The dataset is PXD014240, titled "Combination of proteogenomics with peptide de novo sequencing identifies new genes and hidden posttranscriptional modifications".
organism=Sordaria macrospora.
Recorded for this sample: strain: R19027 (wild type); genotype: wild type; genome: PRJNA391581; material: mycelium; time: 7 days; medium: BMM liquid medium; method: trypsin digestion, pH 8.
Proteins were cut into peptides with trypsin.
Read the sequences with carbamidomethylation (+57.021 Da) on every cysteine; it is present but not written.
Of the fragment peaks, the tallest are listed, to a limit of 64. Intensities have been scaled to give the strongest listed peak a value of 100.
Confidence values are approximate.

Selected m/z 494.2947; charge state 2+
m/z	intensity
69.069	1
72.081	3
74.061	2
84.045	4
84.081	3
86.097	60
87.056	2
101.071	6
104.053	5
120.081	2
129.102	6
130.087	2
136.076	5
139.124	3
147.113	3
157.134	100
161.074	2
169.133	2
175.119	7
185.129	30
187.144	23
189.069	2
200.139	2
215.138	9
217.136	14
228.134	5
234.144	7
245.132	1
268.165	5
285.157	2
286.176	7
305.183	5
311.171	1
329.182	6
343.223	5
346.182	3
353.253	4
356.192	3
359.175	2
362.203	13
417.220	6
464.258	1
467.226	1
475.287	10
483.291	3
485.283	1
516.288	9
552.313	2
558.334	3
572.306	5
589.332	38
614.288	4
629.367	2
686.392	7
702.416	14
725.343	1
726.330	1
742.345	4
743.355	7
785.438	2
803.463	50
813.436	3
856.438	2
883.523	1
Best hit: AITINLGASK
Reliability: 0.99
Other possibilities: none found
Theoretical neutral mass: 986.5760 Da | Matched intensity: 76% | Bond coverage: 8 of 9 | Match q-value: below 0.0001 | Protein's organism: Sordaria macrospora | Observed mass: 986.575 Da
Peak annotations:
74.061,Imm-T
84.081,Imm-K-17
86.097,Imm-L/I
87.056,Imm-N
129.102,y1-18
130.087,y1-17
147.113,y1
157.134,a2
185.129,b2
187.144,int(IT-28)
200.139,int(IN-28)
215.138,int(IT)
228.134,int(IN)
234.144,y2
268.165,b3-18
285.157,int(NLG)
286.176,b3
305.183,y3
311.171,int(TIN-18)
329.182,int(TIN)
356.192,int(NLGA)
362.203,y4
475.287,y5
572.306,y6-17
589.332,y6
702.416,y7
803.463,y8
Probably mixed in: GMIGIVAGGGR/2 at m/z 494.27, with y1 175.119, b2 189.069, y4 346.182, b4 359.175, y5 417.220, y6 516.288, y8 686.392